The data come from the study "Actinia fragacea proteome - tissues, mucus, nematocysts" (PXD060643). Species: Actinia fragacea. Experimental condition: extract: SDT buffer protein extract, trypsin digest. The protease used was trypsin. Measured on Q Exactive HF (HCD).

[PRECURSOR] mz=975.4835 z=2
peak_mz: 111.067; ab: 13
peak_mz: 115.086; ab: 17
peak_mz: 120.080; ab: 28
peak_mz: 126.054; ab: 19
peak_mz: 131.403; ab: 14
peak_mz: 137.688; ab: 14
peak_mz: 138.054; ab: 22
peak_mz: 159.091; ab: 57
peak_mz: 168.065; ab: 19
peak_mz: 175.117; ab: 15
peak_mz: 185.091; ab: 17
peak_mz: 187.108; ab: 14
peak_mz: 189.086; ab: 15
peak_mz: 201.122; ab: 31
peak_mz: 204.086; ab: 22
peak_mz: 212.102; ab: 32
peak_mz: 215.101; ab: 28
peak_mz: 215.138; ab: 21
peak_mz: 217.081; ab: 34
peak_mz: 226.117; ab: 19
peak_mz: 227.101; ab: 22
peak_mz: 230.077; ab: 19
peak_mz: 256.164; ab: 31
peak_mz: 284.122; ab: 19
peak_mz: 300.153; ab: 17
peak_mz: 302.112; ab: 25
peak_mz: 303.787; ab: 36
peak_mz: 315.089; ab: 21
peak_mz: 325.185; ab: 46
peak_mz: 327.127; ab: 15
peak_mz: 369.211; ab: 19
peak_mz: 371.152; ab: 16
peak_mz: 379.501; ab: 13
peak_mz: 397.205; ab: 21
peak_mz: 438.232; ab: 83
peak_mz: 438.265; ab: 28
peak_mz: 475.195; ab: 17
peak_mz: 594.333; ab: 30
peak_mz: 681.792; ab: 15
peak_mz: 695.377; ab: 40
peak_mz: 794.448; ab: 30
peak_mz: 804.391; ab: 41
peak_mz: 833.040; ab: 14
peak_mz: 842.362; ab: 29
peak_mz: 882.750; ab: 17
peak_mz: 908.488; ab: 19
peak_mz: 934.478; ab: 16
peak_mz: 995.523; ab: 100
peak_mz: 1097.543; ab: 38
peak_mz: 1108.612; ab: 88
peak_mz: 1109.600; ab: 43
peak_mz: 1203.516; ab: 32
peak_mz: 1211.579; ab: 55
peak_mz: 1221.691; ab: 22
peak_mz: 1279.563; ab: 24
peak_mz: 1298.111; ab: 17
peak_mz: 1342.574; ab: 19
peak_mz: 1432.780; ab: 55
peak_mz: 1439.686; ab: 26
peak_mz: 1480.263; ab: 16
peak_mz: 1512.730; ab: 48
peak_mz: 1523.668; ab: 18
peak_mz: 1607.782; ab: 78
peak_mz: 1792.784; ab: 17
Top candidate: SEWDPNIISNVTRPPQP
Chance of being right: 0.99
PTMs: none; Molecular formula: C86H132N24O28; Bonds covered: 10 of 16; Protein match: Sorbin and SH3 domain-containing protein 1 homolog isoform X1 (LOC116305057, A0A6P8IXZ5)
Assigned peaks: 159.091 (imm. W), 189.086 (a2), 217.081 (b2), 226.117 (y2-H2O), 227.101 (y2-NH3), 325.185 (internal PNI), 327.127 (internal DPN), 438.232 (y4), 438.265 (internal PNII), 594.333 (y5), 695.377 (y6), 794.448 (y7), 842.362 (b7), 908.488 (y8), 995.523 (y9), 1108.612 (y10), 1221.691 (y11), 1432.780 (y13), 1512.730 (b13)